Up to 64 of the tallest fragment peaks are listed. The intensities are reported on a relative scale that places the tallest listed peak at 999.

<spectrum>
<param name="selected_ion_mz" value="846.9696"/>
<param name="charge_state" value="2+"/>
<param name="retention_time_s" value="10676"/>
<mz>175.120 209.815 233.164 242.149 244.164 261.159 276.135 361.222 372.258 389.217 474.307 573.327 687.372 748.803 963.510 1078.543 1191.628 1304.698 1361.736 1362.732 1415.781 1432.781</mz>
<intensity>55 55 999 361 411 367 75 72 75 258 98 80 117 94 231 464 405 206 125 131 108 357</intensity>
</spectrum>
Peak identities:
| m/z | ion |
|---|---|
| 244.164 | y2 +PK |
| 372.258 | y3 +K |
| 573.327 | y5 +NS |
| 687.372 | y6 +N |
| 963.510 | y8 +YL |
| 1078.543 | y9 +D |
| 1191.628 | y10 +L |
| 1304.698 | y11 +L |
| 1361.736 | y12 +G |
| 1432.781 | y13 +A |
| 261.159 | b2 +FI |
| 389.217 | b4 +AG |
| 233.164 | a2 |
| 361.222 | a4 |
| 242.149 | IAG internal |
| 1362.732 | y12 13C |
Putative peptide: FIAGLLDYLNNSKPK [confident]
PTMs: none | Chemical formula: C79H125N19O22 | Backbone bonds with an ion: 10 of 14 | Neutral mass: 1691.925 Da | Residues whose order the peaks leave open: F1-I2, Y8-L9, N11-S12, P14-K15

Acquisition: Conditions of this sample: organism: Trichodesmium; material: colonies of mixed morphology; setting: open ocean surface, subtropical Atlantic; extract: SDS protein extract, tryptic digest. Digest: trypsin. The data come from Q Exactive HF.